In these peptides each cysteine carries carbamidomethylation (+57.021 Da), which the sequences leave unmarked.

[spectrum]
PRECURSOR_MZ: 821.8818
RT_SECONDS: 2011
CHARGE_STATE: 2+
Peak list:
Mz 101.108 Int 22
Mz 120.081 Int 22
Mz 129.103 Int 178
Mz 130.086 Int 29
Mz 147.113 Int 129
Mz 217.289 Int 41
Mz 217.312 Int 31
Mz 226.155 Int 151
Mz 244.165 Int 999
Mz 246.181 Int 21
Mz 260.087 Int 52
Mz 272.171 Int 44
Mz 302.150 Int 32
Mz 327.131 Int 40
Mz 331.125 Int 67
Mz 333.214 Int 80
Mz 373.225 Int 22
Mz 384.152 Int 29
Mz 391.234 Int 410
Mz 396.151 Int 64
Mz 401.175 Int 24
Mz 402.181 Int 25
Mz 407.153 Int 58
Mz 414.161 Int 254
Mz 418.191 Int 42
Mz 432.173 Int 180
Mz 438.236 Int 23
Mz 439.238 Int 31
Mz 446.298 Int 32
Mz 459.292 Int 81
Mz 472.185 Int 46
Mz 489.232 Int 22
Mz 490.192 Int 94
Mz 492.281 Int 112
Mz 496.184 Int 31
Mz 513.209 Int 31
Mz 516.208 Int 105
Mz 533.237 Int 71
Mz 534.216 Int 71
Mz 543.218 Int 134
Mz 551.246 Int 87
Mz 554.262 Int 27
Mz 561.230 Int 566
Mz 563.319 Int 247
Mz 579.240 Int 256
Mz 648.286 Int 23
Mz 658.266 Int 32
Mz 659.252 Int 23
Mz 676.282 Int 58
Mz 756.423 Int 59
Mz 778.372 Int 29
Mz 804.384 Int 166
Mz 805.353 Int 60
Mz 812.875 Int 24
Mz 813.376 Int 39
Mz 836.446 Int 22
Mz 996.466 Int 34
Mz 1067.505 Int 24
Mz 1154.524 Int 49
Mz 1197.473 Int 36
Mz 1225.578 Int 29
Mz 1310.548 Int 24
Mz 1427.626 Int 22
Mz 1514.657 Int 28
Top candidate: KSSDASACSSSEISVK
Certainty: 90%
Could also be: none
Modified residues: only the fixed ones
Matched intensity: 15%
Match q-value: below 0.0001
Species: Homo sapiens
Measured neutral mass: 1641.749 Da
Order not shown by the fragments: S3-D4, S9-E12
Peaks accounted for:
101.108,a1+
129.103,y1-H2O+
130.086,y1-NH3+
147.113,y1+
246.181,y2+
333.214,y3+
418.191,b4+
446.298,y4+
489.232,b5+
812.875,parent-H2O++
813.376,parent-NH3++
836.446,y8+
996.466,y9+
1067.505,y10+
1154.524,y11+
1197.473,b12+
1225.578,y12+
1310.548,b13+
1427.626,y14+
1514.657,y15+

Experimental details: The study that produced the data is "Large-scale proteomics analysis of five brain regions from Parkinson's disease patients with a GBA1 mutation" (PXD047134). The sample was prepared from Homo sapiens. Experimental condition: material: brain tissue; clinical group: idiopathic Parkinson's disease. The sample was digested using trypsin. Acquisition details: instrument Q Exactive HF, fragmentation HCD.